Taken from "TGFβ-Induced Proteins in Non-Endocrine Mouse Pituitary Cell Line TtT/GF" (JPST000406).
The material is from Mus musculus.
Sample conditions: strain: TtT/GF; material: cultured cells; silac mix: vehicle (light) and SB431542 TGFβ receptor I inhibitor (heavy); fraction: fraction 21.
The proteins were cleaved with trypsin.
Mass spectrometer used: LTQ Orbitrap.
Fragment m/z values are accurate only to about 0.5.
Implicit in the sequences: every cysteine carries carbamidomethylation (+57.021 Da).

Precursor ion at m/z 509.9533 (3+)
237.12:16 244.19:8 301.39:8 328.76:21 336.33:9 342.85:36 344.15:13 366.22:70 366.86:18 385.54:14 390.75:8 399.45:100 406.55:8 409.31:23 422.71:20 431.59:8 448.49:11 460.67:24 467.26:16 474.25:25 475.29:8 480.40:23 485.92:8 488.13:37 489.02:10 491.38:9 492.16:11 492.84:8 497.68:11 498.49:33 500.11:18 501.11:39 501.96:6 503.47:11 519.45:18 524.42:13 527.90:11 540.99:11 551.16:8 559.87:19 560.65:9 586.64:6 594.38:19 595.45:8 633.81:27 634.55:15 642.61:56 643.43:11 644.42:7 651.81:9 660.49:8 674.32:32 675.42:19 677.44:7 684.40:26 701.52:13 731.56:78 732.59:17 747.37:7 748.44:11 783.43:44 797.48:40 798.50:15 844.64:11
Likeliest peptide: AHQHPLLPDAPGIR[Label:13C(6)]
P(correct): 0.99
Mods: a heavy SILAC label on R14 | Calculated monoisotopic mass: 1526.8413 Da | Intensity explained: 41% | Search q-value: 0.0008 | Source protein: Endosialin (Cd248, Q91V98) | Location: 574-587
Labelled peaks: {"b6^2": 342.85, "y7^2": 366.22, "b7^2": 399.45, "y8^2": 422.71, "b4": 474.25, "b4 M+1": 475.29, "y5": 519.45, "y10^2": 527.90, "b10^2": 540.99, "y12^2": 660.49, "b13^2": 674.32, "b6": 684.40, "y7": 731.56, "y7 M+1": 732.59, "b7": 797.48, "b7 M+1": 798.50}